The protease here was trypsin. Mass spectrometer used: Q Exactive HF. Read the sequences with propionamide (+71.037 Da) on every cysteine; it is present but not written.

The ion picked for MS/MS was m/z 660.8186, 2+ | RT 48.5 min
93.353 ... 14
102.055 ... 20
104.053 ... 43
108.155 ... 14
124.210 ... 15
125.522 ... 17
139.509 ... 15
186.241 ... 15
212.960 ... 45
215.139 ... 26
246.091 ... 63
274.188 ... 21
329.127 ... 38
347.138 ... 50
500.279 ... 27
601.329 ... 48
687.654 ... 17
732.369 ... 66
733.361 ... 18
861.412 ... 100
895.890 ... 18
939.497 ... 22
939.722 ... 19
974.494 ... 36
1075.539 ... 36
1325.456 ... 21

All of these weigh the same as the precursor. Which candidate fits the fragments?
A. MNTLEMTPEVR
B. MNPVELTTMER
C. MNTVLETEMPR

Which one? A, MNTLEMTPEVR.

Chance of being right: 0.99
Matched peaks:
861.41  y7
732.37  y6
246.09  b2
347.14  b3
601.33  y5
104.05  immonium M
329.13  b3-H2O
1075.54  y9
974.49  y8
500.28  y4
215.14  int. TL
274.19  y2
102.06  immonium E